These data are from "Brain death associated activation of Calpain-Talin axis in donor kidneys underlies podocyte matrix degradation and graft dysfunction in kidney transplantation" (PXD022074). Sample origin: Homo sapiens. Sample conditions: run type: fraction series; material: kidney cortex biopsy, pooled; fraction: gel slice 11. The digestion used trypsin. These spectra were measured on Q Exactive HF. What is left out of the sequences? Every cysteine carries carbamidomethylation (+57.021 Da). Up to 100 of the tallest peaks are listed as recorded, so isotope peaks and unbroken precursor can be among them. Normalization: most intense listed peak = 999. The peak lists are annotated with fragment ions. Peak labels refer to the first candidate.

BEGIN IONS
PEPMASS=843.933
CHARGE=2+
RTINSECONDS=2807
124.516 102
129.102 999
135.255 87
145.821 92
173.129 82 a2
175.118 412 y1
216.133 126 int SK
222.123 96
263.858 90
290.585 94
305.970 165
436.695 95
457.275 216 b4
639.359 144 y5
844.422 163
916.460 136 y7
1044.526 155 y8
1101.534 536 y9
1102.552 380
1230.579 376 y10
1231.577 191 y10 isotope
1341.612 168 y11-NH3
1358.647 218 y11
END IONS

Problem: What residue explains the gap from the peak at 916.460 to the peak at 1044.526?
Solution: Gap of 128.066 observed, consistent with residue mass 128.059 for glutamine (Q).

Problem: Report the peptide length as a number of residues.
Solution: The peptide has 14 residues.

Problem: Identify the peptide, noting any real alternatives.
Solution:
1. LSKQEGQNYGFFLR | 0.99

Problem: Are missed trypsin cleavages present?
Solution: 1 altogether: after K3.

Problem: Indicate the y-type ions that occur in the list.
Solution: y1, y5, y7, y8, y9, y10 and y11.

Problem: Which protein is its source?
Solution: Na(+)/H(+) exchange regulatory cofactor NHE-RF3 (PDZK1, Q5T2W1), residues 12 to 25.

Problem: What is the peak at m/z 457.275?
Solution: mz=457.275; ion=b4; description=the first 4 residues (LSKQ), charge 1+